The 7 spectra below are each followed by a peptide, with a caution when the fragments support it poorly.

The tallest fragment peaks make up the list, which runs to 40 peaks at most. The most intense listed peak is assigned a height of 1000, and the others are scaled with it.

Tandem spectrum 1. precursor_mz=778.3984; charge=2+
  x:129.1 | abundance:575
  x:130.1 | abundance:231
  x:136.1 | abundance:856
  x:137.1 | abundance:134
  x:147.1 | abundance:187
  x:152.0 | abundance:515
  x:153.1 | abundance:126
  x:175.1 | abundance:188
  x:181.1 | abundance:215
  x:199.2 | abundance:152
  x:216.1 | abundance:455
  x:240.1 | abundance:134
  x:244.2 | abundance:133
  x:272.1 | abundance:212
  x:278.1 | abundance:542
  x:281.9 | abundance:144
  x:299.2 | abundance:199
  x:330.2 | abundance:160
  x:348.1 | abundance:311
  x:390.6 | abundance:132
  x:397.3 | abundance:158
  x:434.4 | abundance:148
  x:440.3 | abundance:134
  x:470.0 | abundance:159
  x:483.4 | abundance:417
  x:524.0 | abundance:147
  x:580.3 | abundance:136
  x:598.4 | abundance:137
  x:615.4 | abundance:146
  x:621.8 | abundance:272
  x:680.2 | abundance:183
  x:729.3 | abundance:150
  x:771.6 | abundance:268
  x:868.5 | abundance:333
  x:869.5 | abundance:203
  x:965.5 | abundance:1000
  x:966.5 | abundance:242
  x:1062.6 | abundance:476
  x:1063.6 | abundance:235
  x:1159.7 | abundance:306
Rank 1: not identified
Neutral mass: 1554.782 Da

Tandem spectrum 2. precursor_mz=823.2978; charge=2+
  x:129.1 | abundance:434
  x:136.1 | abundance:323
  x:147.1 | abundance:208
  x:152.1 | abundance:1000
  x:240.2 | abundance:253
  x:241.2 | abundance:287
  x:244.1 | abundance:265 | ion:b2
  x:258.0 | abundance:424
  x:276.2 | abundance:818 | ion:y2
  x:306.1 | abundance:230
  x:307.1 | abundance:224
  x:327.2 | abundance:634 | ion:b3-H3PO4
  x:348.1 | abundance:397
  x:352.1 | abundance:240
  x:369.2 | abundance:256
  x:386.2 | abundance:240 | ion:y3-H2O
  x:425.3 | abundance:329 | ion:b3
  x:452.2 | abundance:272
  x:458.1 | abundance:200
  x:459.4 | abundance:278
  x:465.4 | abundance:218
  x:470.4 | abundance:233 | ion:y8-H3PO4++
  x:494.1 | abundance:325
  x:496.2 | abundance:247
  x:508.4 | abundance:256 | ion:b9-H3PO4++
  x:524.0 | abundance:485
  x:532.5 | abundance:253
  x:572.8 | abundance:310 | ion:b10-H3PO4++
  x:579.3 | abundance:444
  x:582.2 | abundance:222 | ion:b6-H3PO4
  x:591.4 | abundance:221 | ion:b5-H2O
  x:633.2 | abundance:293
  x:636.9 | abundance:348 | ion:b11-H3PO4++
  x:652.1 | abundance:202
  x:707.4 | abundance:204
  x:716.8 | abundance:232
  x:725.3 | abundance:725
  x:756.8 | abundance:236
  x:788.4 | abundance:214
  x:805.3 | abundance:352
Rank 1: SRT[+79.9663]PSAS[+79.9663]HEEQQE
How sure: fair
Also possible: S[+79.9663]RTPSAS[+79.9663]HEEQQE [speculative]; SRT[+79.9663]PS[+79.9663]ASHEEQQE [speculative]
Neutral mass: 1644.581 Da

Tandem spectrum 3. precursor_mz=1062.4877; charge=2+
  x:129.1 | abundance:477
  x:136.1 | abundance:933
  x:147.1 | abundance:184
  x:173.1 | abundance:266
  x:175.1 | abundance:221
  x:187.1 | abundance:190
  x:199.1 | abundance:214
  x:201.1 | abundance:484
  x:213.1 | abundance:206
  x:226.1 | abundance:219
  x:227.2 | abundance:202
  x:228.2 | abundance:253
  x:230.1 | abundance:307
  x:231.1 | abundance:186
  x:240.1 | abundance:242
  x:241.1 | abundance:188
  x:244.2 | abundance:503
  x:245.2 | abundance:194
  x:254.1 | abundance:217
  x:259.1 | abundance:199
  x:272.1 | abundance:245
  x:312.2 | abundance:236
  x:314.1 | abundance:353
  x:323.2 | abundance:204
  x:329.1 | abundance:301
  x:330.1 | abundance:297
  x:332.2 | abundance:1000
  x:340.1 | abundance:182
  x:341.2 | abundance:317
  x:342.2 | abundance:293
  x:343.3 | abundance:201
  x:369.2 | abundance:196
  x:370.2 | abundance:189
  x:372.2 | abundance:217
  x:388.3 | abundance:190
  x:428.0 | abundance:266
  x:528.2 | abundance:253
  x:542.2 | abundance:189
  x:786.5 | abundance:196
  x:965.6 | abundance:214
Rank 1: unknown
Neutral mass: 2122.961 Da

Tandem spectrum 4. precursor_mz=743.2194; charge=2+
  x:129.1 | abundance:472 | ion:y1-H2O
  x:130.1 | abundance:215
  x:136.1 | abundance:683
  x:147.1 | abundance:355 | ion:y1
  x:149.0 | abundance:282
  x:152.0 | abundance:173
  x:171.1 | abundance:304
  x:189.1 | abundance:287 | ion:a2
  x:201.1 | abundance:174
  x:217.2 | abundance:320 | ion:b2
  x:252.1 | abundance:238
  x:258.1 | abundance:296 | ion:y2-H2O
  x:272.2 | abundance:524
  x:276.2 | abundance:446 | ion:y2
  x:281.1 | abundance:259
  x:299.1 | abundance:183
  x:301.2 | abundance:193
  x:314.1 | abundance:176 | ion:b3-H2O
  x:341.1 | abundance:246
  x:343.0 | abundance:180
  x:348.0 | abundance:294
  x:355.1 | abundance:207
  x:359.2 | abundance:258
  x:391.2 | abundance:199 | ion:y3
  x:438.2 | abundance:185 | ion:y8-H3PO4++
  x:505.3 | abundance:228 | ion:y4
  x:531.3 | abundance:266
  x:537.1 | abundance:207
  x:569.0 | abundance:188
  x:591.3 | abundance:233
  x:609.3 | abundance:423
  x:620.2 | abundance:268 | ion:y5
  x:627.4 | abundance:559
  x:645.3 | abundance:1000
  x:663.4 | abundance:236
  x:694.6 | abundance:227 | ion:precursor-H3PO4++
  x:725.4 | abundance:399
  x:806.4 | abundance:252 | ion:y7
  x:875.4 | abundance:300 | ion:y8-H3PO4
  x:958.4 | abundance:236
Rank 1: TDDT[+79.9663]S[+79.9663]GEDNDEK
How sure: tentative
Also possible: T[+79.9663]DDTS[+79.9663]GEDNDEK [tentative]; T[+79.9663]DDT[+79.9663]SGEDNDEK [speculative]
Neutral mass: 1484.424 Da

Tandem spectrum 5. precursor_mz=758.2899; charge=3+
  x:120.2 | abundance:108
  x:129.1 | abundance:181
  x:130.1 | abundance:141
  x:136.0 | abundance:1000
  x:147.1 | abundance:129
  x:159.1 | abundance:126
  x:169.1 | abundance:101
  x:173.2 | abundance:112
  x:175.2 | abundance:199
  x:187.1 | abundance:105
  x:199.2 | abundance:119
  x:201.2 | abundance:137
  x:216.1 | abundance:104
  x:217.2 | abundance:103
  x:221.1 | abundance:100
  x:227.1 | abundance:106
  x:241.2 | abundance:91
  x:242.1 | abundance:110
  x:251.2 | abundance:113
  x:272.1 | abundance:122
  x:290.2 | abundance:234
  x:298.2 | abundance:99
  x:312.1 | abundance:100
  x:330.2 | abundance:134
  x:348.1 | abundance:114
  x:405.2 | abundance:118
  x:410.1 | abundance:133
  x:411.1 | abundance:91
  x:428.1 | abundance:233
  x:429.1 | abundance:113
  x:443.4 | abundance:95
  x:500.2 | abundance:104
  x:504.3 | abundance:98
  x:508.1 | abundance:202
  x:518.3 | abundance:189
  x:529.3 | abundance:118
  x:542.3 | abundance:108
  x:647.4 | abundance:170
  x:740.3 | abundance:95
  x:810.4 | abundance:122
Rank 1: not identified
Neutral mass: 2271.848 Da

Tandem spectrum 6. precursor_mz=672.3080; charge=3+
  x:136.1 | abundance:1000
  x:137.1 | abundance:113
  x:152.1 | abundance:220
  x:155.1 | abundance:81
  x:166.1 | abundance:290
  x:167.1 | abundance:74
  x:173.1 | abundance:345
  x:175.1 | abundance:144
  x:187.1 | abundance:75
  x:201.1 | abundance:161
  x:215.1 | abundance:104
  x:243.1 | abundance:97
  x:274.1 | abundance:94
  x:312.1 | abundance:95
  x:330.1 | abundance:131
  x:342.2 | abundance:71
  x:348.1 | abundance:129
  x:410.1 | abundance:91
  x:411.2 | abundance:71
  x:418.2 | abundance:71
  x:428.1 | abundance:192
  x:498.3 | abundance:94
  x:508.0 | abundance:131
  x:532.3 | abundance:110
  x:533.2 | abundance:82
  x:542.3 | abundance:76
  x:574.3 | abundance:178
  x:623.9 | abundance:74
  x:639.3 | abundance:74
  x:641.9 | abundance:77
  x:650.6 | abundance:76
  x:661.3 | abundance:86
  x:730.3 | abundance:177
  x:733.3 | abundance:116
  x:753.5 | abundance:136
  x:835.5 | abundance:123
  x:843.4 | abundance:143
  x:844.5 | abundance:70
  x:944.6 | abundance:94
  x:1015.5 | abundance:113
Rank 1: not identified
Neutral mass: 2013.902 Da

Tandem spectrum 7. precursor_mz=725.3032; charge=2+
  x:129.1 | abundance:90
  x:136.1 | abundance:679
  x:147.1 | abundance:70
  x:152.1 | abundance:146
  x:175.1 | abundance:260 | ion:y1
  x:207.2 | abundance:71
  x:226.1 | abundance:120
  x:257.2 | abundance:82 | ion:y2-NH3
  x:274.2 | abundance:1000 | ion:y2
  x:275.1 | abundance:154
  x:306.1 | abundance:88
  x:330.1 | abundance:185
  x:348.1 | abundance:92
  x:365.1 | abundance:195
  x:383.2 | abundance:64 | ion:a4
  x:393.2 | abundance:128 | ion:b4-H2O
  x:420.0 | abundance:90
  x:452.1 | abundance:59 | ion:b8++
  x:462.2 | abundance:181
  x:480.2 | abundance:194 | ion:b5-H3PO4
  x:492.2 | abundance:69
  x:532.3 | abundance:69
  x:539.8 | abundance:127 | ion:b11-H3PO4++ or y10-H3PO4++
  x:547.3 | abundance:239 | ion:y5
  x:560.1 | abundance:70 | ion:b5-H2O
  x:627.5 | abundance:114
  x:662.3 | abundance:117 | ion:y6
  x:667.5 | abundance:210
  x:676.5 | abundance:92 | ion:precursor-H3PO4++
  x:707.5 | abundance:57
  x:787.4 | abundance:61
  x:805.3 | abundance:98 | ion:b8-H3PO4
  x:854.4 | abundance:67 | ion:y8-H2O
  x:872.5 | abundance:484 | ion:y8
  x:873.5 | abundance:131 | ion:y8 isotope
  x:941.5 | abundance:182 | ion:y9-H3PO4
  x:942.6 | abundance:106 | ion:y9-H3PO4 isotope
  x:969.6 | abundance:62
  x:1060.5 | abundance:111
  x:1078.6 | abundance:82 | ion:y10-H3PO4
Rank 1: EGSHS[+79.9663]PLDSADVR
How sure: good
Also possible: EGS[+79.9663]HSPLDSADVR [speculative]
Modified residues: phosphorylation on S5
Neutral mass: 1448.592 Da

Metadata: Source species: Mus musculus. Spectra were acquired on Orbitrap Fusion Lumos. Expect fragment mass errors of up to 0.5 m/z.